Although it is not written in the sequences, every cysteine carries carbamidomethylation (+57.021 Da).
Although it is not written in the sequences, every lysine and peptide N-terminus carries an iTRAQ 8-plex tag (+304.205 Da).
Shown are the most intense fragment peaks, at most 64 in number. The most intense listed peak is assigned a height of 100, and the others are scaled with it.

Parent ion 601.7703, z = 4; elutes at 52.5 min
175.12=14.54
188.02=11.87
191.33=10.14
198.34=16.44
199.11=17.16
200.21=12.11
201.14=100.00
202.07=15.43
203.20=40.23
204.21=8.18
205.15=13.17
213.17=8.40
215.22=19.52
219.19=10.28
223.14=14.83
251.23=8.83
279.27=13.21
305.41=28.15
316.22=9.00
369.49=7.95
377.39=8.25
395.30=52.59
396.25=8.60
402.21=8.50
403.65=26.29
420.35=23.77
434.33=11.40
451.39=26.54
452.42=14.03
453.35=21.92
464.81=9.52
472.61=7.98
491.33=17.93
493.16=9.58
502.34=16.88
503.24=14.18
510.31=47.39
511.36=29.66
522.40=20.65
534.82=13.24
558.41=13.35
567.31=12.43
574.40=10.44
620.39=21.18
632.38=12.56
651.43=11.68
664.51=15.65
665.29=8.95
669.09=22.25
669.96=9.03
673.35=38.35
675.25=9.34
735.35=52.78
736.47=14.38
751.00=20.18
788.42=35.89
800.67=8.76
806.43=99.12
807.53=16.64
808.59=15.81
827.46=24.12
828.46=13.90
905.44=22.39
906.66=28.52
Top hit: DAEDAVYGRDGYDYDGYR
Match probability: 99%
Could also be: none
PTMs: only the fixed ones
Chemical formula: C97[13C]7H146N27[15N]O38
Precursor error: -1.5 ppm
Share of listed intensity explained: 39%
From protein: Serine/arginine-rich splicing factor 1 (Srsf1, A0A8I6GMR8)
Residues: 66-83
Measured neutral mass: 2403.052 Da
Order taken from the database: G8-Y12, G16-Y17
What each peak is:
| m/z | ion |
|---|---|
| 175.12 | y1 |
| 395.30 | y3 |
| 198.34 | y3 2+ |
| 510.31 | y4 |
| 673.35 | y5 |
| 788.42 | y6 |
| 669.09 | y11 2+ |
| 420.35 | b1 |
| 491.33 | b2 |
| 620.39 | b3 |
| 735.35 | b4 |
| 806.43 | b5 |
| 905.44 | b6 |
| 396.25 | y3 iso1 |
| 736.47 | b4 iso1 |
| 807.53 | b5 iso1 |

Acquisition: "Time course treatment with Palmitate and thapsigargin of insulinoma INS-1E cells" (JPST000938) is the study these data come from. The specimen is from Rattus rattus. The sample: material: INS-1E insulinoma cells; strain: INS-1E. The proteins underwent trypsin digestion. The peptide ions were fragmented by CID; the mass spectrometer was LTQ Orbitrap Velos. Low-resolution MS/MS; allow 0.5 m/z on fragment masses.